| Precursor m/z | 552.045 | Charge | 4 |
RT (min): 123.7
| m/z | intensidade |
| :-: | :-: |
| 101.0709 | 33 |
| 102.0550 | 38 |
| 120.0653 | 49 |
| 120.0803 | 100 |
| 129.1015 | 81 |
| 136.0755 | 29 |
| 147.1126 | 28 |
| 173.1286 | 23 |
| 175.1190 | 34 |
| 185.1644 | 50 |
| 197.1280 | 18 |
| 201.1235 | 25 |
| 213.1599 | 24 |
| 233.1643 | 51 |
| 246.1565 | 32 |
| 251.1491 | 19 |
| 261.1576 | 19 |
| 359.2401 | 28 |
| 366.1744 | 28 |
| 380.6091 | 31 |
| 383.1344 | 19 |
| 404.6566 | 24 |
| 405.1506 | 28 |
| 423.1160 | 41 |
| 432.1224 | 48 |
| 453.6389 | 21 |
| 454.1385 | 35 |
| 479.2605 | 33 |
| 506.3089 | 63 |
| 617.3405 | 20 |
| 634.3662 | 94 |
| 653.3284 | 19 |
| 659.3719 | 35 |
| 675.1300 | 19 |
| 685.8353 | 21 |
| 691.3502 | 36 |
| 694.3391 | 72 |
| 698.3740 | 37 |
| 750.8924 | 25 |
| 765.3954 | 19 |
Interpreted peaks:
175.1190  y1
246.1565  y2
359.2401  y3
506.3089  y4
634.3662  y5
251.1491  b2
366.1744  b3
479.2605  b4
694.3391  b12^2
750.8924  b13^2
617.3405  y5-NH3
685.8353  b12-NH3^2
233.1643  internal-FI-CO
261.1576  internal-FI
101.0709  imm(Q)
102.0550  imm(E)
120.0803  imm(F)
Sequences that fit: {"IHDLPDPEKLDNLAQFIAR": 0.99}
Mods: none
Formula: C99H157N27O30
Theoretical neutral mass: 2204.1590 Da
Share of listed intensity explained: 49%
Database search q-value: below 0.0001
Protein: Ribonuclease R (rnr, A0A139LIX9)
Species: Bacteroides intestinalis
Measured neutral mass: 2204.151 Da

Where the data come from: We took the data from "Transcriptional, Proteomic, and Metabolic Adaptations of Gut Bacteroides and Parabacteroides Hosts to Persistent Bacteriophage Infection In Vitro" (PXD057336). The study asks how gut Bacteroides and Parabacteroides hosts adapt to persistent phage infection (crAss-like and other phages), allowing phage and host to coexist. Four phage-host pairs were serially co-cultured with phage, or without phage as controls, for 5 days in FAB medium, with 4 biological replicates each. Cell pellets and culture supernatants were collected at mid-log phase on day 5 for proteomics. Proteins were digested with trypsin. Acquisition details: instrument Orbitrap Exploris 480, fragmentation HCD.